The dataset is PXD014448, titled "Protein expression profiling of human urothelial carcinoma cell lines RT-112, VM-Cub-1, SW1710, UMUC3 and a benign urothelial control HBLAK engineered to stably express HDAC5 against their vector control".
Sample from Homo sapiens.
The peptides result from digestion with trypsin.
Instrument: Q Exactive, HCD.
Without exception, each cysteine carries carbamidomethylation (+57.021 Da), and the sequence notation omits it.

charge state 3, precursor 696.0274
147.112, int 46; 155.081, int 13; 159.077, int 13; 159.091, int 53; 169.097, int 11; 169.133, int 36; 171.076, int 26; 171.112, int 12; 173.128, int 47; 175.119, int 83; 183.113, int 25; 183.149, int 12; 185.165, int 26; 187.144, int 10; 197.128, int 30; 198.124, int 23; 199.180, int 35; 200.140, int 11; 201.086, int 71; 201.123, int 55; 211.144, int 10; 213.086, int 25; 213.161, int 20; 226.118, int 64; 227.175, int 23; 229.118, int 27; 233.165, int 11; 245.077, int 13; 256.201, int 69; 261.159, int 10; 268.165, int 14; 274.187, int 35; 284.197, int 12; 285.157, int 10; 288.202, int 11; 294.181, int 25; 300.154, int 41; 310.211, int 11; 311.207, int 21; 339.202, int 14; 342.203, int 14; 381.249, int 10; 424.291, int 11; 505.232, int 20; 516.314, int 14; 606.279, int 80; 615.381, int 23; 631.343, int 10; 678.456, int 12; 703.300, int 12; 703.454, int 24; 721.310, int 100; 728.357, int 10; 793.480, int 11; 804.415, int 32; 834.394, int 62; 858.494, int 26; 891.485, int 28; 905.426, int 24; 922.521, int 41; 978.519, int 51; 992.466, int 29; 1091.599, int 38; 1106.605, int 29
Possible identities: {"APGIILLDEATSALDTSNER": "99%"}
Modifications: none
Formula: C88H148N24O34
Precursor mass error: +0.7 ppm
Backbone bonds with an ion: 13 of 19
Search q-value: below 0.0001
Organism: Homo sapiens
Precursor neutral mass: 2085.060 Da
Stretches of unproven order: A1-P2, A10-T11, S17-E19
Interpreted peaks: 169.097 [b2], 175.119 [y1], 198.124 [a3], 226.118 [b3], 268.165 [int(PGI)], 284.197 [int(GII)], 300.154 [int(ALD)], 311.207 [a4], 339.202 [b4], 342.203 [int(LLD)], 381.249 [int(PGII)], 505.232 [y4], 606.279 [y5], 678.456 [b7], 703.300 [y6-H2O], 721.310 [y6], 793.480 [b8], 834.394 [y7], 905.426 [y8], 922.521 [b9], 992.466 [y9]